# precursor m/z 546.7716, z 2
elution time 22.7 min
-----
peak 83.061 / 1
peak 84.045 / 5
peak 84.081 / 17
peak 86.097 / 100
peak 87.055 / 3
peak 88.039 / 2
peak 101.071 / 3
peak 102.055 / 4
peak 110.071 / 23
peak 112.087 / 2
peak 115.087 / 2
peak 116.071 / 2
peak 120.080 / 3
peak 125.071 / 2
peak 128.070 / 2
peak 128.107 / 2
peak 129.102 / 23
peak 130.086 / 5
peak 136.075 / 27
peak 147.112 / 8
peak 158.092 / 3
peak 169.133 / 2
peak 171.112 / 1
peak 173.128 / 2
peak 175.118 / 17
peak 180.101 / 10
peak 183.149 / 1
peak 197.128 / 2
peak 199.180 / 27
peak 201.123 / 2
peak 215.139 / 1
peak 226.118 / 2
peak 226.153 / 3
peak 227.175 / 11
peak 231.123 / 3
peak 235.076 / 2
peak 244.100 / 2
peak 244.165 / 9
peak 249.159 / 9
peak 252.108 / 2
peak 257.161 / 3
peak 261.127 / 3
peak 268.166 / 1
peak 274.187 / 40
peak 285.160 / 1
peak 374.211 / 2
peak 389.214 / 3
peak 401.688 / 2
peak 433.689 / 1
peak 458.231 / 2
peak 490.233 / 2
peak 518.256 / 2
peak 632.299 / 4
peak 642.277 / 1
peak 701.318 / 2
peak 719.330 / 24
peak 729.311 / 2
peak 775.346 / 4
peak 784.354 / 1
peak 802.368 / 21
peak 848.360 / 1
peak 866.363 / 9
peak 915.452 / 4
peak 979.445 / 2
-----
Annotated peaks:
imm E-H2O 84.045
imm L/I 86.097
imm N 87.055
imm D 88.039
imm E 102.055
imm R-NH3 112.087
y1-NH3 158.092
y1 175.118
a2 199.180
b2 227.175
M[+15.9949]S internal 235.076
y2-NH3 257.161
LM[+15.9949] internal 261.127
y2 274.187
b3 374.211
y3 389.214
y7-CH4SO^2 401.688
y7^2 433.689
y8-CH4SO^2 458.231
y8^2 490.233
y4 518.256
y5 632.299
y6-H2O 701.318
y6 719.330
y7-CH4SO 802.368
y7-H2O 848.360
y7 866.363
y8-CH4SO 915.452
y8 979.445
Rank 1: ILM[+15.9949]SNEDVR
Probability correct: 99%
Mods: oxidation on M3
Molecular formula: C44H77N13O17S
Monoisotopic mass: 1091.5281 Da
Precursor mass error: +0.5 ppm
Explained intensity: 62%
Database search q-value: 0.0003
Protein match: Phosphatidylinositol 4,5-bisphosphate 5-phosphatase INP51 (INP51, P40559)
Residues: 717-725
Stretches of unproven order: none

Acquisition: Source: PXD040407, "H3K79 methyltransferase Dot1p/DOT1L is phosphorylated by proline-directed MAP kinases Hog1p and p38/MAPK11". The specimen is from Saccharomyces cerevisiae. Peptides analysed by nano-LC-MS/MS with HCD on an Orbitrap (Q Exactive). Recorded for this sample: material: purified Dot1p protein (gel band). Proteins were proteolysed with trypsin. Mass spectrometer: Q Exactive HF.